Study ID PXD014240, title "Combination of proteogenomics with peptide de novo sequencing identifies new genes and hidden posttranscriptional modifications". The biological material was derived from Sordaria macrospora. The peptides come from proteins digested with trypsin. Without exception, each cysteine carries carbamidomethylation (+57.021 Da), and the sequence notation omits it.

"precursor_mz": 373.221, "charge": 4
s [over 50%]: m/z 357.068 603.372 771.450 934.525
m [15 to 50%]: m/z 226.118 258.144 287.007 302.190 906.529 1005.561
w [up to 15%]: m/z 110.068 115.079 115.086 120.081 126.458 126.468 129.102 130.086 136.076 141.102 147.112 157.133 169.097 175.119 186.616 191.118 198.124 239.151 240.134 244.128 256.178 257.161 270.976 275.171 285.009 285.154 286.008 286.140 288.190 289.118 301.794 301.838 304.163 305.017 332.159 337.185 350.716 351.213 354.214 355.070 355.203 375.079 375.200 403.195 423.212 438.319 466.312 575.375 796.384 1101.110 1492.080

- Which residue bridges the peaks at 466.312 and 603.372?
  The step is 137.060; histidine (H) has residue mass 137.059 and matches it.

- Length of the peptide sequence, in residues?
  Its length is 13 residues.

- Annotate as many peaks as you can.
  y1 at 147.112; y2 at 275.171; y3^2 at 186.616; b2 at 256.178; b4 at 466.312; b5 at 603.372; b5^2 at 302.190; b6^2 at 350.716; b8 at 934.525; b9 at 1005.561; y1-H2O at 129.102; y1-NH3 at 130.086; y2-H2O at 257.161; y2-NH3 at 258.144; y3-H2O at 354.214; b2-NH3 at 239.151; b2-NH3^2 at 120.081; a4 at 438.319; a5 at 575.375; a8 at 906.529; int PA-CO at 141.102; int PA at 169.097; int PQ-CO at 198.124; int PQ at 226.118; int PAY at 332.159; int PAYA at 403.195; imm. Y at 136.076

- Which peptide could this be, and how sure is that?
  VRPIHPAYAIPQK (firm, 99%)

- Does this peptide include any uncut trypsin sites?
  None.

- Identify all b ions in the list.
  b2, b4, b5, b6, b8 and b9.